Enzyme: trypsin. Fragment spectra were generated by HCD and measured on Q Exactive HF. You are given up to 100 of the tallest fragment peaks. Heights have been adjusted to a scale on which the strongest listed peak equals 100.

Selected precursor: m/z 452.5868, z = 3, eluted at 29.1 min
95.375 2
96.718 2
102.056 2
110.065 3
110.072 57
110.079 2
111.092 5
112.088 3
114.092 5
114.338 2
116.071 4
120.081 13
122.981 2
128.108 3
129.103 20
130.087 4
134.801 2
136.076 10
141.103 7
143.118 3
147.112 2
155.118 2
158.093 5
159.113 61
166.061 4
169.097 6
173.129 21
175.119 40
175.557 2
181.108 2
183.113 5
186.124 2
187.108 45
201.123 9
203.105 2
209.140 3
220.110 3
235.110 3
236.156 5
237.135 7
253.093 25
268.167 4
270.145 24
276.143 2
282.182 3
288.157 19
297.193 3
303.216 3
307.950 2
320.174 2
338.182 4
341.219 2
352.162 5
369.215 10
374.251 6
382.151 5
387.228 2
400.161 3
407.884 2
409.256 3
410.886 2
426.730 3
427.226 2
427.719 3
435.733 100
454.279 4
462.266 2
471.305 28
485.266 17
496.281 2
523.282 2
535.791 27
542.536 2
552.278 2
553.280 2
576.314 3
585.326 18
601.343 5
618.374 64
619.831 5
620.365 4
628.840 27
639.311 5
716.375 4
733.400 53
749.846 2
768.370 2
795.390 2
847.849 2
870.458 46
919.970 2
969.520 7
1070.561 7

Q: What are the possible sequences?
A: VSVTVHDFPAKR
Confidence in the match: 0.99

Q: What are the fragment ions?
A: 175.119: y1, 303.216: y2, 374.251: y3, 471.305: y4, 236.156: y4 2+, 618.374: y5, 733.400: y6, 870.458: y7, 435.733: y7 2+, 969.520: y8, 485.266: y8 2+, 535.791: y9 2+, 585.326: y10 2+, 628.840: y11 2+, 187.108: b2, 387.228: b4, 158.093: y1-NH3, 454.279: y4-NH3, 601.343: y5-NH3, 716.375: y6-NH3, 426.730: y7-H2O 2+, 576.314: y10-H2O 2+, 619.831: y11-H2O 2+, 169.097: b2-H2O, 268.167: b3-H2O, 369.215: b4-H2O, 159.113: a2, 173.129: internal VT-CO, 183.113: internal VT-H2O, 201.123: internal VT, 209.140: internal VH-CO, 237.135: internal VH, 253.093: internal HD, 270.145: internal SVT-H2O, 288.157: internal SVT, 297.193: internal PAK, 320.174: internal TVH-H2O, 338.182: internal TVH, 352.162: internal VHD, 400.161: internal HDF, 110.072: H immonium, 112.088: R-NH3 immonium, 120.081: F immonium

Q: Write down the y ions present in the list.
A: y1, y2, y3, y4, y5, y6, y7, y8, y9, y10 and y11.

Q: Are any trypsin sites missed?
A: Cleavage was missed after K11, for a total of 1.